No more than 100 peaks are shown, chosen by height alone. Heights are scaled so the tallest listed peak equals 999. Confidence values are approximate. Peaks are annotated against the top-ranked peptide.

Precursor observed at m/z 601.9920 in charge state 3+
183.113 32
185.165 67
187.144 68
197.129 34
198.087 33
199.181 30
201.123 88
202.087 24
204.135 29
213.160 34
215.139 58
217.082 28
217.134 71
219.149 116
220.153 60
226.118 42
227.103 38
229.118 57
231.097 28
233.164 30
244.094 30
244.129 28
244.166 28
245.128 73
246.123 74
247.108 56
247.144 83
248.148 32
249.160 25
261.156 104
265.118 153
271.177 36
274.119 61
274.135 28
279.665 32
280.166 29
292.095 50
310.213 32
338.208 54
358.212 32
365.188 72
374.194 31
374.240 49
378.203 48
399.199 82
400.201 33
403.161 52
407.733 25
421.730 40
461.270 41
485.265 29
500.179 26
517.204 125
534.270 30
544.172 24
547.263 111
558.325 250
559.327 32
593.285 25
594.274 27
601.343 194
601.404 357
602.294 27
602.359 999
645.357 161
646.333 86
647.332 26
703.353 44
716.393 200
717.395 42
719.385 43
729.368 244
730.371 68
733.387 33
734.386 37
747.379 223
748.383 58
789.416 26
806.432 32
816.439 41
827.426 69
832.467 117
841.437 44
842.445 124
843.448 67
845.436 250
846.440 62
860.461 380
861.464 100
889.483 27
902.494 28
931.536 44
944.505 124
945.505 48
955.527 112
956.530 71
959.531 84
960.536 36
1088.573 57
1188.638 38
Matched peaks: b7 at 860.461 | y6 at 558.325 | y9 at 845.436 | b6-H2O at 729.368 | b6 at 747.379 | y8 at 716.393 | y7 at 645.357 | b7-H2O at 842.445 | y10 at 944.505 | a7 at 832.467 | b4 at 547.263 | y3 at 261.156 | b7 isotope at 861.464 | internal VT at 201.123 | b5 at 646.333 | b8 at 959.531 | b6-H2O(2+) at 365.188 | y9-H2O at 827.426 | internal TL-CO at 187.144 | b6-H2O isotope at 730.371 | internal LV-CO at 185.165 | b7-H2O isotope at 843.448 | y9 isotope at 846.440 | internal TL at 215.139 | b6 isotope at 748.383 | internal EV at 229.118 | b9 at 1088.573 | y4 at 374.240 | y10 isotope at 945.505 | a8 at 931.536 | a6 at 719.385 | y8 isotope at 717.395 | y5 at 461.270 | b7-H2O(2+) at 421.730 | b8 isotope at 960.536 | internal TL-H2O at 197.129 | internal LV at 213.160 | y6 isotope at 559.327 | internal VT-H2O at 183.113 | y6(2+) at 279.665 | b6(2+) at 374.194 | y2 at 204.135 | b4(2+) at 274.135 | y3-NH3 at 244.129 | b5 isotope at 647.332
Peptide: RNFEVTLVEASPSLGGK [99%]
Formula: C79H130N22O26; Mass error: +0.8 ppm; Intensity explained: 50%; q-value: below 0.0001; Organism: Chlorobaculum tepidum; Measured neutral mass: 1802.954 Da; Stretches of unproven order: R1-E4, G16-K17

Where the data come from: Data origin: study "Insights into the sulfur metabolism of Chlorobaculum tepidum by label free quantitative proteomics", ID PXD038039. Sampled organism(s): Chlorobaculum tepidum TLS. The sample: material: whole cell lysate; time: 20 hours post incubation. The peptides come from proteins digested with trypsin. The peptide ions were fragmented by HCD.